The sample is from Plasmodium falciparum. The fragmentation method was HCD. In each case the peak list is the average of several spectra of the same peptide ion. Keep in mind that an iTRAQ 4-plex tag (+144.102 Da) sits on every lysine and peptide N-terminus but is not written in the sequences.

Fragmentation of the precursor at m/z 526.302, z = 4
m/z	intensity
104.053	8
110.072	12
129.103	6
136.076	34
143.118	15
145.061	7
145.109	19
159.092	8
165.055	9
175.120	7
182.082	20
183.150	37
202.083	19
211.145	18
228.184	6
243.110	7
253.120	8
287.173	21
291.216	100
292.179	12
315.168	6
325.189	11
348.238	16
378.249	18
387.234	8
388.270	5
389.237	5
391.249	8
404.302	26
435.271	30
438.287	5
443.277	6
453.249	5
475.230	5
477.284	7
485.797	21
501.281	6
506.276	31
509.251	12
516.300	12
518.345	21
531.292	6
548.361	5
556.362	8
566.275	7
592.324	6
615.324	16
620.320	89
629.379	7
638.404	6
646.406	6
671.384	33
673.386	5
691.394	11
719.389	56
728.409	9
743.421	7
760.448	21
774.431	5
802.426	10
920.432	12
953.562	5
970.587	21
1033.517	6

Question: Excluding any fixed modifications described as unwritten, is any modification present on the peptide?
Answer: No, none to report.

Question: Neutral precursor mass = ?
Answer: 2101.179 Da, found by subtracting 1.00728 from the m/z and multiplying the difference by 4.

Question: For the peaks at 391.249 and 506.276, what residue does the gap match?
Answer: They sit 115.027 apart, and that matches aspartate (D) (residue mass 115.027).

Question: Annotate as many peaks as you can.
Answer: 291.216 (y1+ +K) | 404.302 (y2+ +I) | 518.345 (y3+ +N) | 646.406 (y4+ +Q) | 760.448 (y5+ +N) | 970.587 (y7+ +PI) | 485.797 (y7++) | 292.179 (b1+ +F) | 391.249 (b2+ +V) | 506.276 (b3+ +D) | 620.320 (b4+ +N) | 719.389 (b5+ +V) | 629.379 (y4-NH3+) | 743.421 (y5-NH3+) | 953.562 (y7-NH3+) | 477.284 (y7-NH3++) | 592.324 (a4+) | 691.394 (a5+) | 145.061 (int SG) | 183.150 (int IP-CO) | 202.083 (int SGG) | 211.145 (int IP) | 243.110 (int NQ) | 315.168 (int SGGI) | 325.189 (int PIN) | 453.249 (int PINQ) | 145.109 (cleaved tag)

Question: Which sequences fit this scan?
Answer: FVDNVVSGGIPINQNIK
Conf.: confident, 99%
Other candidates: -

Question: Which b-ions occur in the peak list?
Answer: b1, b2, b3, b4 and b5.

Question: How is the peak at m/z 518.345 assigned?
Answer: The ion y3+ accounts for m/z 518.345: the last 3 residues (NIK), charge 1+.

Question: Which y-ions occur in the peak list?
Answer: y1, y2, y3, y4, y5 and y7.